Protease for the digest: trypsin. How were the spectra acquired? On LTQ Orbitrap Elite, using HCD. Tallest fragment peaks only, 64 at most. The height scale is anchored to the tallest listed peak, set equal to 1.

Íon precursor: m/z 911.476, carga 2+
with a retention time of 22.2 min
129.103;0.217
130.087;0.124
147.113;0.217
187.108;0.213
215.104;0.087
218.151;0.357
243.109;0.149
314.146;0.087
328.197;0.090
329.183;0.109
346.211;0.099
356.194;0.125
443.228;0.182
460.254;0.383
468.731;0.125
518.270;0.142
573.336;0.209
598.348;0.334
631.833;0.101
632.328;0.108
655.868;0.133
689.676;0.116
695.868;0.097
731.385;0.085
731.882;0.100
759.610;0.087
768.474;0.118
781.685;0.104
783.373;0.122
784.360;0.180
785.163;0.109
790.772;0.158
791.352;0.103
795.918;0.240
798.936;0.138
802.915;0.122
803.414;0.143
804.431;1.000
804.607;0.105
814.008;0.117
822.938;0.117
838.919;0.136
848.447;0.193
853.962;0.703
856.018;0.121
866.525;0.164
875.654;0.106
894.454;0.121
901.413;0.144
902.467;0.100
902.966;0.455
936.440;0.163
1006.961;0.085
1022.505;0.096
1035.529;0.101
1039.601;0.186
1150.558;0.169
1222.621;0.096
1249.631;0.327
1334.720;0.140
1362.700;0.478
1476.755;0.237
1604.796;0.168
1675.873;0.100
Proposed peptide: DVPAEDRPAAGAVINQAK 0.99
Mods: none | Intensity explained: 68% | Cleavages seen: 12 of 17 | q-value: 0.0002 | Precursor neutral mass: 1820.937 Da | Order not shown by the fragments: P3-E5, P8-A10, G11-A12
Fragment annotation:
147.113 y1
218.151 y2
346.211 y3
460.254 y4
573.336 y5
1039.601 y11
598.348 y12 2+
655.868 y13 2+
804.431 y16 2+
853.962 y17 2+
215.104 b2
783.373 b7
1022.505 b10
1150.558 b12
1249.631 b13
1362.700 b14
1476.755 b15
1604.796 b16
802.915 b16 2+
1675.873 b17
129.103 y1-H2O
130.087 y1-NH3
328.197 y3-H2O
329.183 y3-NH3
443.228 y4-NH3
795.918 y16-NH3 2+
187.108 a2
1334.720 a14
902.467 prec-H2O 2+
902.966 prec-NH3 2+
243.109 NQ internal
314.146 NQA internal
356.194 INQ internal
803.414 b16 2+ iso1